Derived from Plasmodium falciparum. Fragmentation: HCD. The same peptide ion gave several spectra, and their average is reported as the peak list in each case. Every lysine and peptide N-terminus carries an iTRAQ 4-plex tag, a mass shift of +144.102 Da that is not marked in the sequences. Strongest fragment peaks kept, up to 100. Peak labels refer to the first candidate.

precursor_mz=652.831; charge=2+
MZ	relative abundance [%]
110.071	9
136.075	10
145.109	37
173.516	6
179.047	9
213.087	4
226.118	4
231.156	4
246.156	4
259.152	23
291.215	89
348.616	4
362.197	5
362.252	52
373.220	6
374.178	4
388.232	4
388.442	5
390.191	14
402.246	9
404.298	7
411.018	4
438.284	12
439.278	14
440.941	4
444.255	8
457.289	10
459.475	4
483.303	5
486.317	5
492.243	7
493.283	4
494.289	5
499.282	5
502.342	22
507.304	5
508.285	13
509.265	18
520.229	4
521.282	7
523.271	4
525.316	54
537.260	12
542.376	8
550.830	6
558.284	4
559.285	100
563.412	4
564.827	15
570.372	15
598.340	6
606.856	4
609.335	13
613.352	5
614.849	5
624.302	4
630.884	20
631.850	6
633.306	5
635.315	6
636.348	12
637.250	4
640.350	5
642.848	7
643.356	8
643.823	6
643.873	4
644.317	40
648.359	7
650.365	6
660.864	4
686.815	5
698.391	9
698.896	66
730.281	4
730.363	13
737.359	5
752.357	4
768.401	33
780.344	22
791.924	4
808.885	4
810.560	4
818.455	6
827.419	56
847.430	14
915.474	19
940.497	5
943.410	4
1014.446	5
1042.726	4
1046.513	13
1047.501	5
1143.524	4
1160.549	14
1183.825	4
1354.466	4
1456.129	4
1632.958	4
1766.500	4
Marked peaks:
mz,ion
136.075,imm. Y
145.109,intact tag
231.156,a1
259.152,b1
291.215,y1
362.197,a2
362.252,y2
390.191,b2
507.304,y3-H2O
508.285,y3-NH3
509.265,a3
520.229,b3-NH3
525.316,y3
537.260,b3
636.348,y4-H2O
643.823,p-H2O(2+)
644.317,p-NH3(2+)
752.357,a5
768.401,y5
780.344,b5
915.474,y6
943.410,b6
1014.446,b7
1046.513,y7
1047.501,y7 isotope
Match: NMFNEYAK (99%)
Mods: only the fixed ones | Molecular formula: C53[13C]6H89N13[15N]2O16S | Share of listed intensity explained: 42%